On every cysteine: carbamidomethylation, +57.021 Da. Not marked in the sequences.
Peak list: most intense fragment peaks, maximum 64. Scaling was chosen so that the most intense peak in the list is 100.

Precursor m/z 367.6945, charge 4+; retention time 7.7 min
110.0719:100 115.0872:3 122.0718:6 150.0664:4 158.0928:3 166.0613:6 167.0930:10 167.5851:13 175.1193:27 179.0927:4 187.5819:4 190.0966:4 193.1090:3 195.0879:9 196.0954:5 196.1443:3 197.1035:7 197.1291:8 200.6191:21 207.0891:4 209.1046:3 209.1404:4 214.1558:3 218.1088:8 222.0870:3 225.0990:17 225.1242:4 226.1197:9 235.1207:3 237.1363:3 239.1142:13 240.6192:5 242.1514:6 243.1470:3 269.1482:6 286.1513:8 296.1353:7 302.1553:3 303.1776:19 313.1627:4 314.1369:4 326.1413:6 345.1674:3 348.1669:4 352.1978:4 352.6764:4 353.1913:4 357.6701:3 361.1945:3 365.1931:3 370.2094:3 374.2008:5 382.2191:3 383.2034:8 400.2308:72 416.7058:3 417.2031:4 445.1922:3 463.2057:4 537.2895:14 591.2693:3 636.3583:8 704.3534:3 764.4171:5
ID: THSHQLQVHPQR
Estimated confidence: 0.99
Mods: none
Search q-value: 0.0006
Source protein: Oleosin 5 (At3g01570, Q9SS98)
Residues: 6-17
Species: Arabidopsis thaliana
Measured neutral mass: 1466.749 Da
Peak assignments:
110.0719 100 immonium H
115.0872 3 ?
122.0718 6 ?
150.0664 4 ?
158.0928 3 y1-NH3
166.0613 6 ?
167.0930 10 ?
167.5851 13 ?
175.1193 27 y1
179.0927 4 ?
187.5819 4 ?
190.0966 4 ?
193.1090 3 ?
195.0879 9 ?
196.0954 5 ?
196.1443 3 ?
197.1035 7 int(HS-CO)
197.1291 8 ?
200.6191 21 y3^2+
207.0891 4 int(HS-H2O)
209.1046 3 ?
209.1404 4 int(VH-CO)
214.1558 3 int(QL-CO)
218.1088 8 ?
222.0870 3 ?
225.0990 17 int(HS)
225.1242 4 ?
226.1197 9 int(PQ)
235.1207 3 int(HP)
237.1363 3 int(VH)
239.1142 13 b2
240.6192 5 ?
242.1514 6 int(QL)
243.1470 3 ?
269.1482 6 y4^2+
286.1513 8 y2-NH3
296.1353 7 b5^2+
302.1553 3 ?
303.1776 19 y2
313.1627 4 ?
314.1369 4 ?
326.1413 6 ?
345.1674 3 ?
348.1669 4 ?
352.1978 4 ?
352.6764 4 b6^2+
353.1913 4 ?
357.6701 3 ?
361.1945 3 ?
365.1931 3 int(QVH)
370.2094 3 int(QLQ)
374.2008 5 y6-NH3^2+
382.2191 3 y3-H2O
383.2034 8 y3-NH3
400.2308 72 y3
416.7058 3 b7^2+
417.2031 4 ?
445.1922 3 b4-H2O
463.2057 4 b4
537.2895 14 y4
591.2693 3 b5
636.3583 8 y5
704.3534 3 b6
764.4171 5 y6

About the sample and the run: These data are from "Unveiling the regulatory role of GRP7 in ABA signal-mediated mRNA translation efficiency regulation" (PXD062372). Material from Arabidopsis thaliana was analysed. The study examines how abscisic acid signalling regulates mRNA translation efficiency in Arabidopsis through the RNA-binding proteins GRP7 and GRP8. In this proteomics part, FLAG-tagged ribosomal protein eL18 was immunoprecipitated from transgenic seedlings to identify ribosome-associated proteins, with wild-type Col-0 seedlings as the negative control. Sample conditions: material: seedlings, 3 days old; strain: Col-0; genotype: wild type (no FLAG tag); extract: anti-FLAG immunoprecipitate; method: in-gel digest, nanoLC-MS/MS Q Exactive. Proteins were subjected to digestion with trypsin. Tandem mass spectra were obtained by HCD.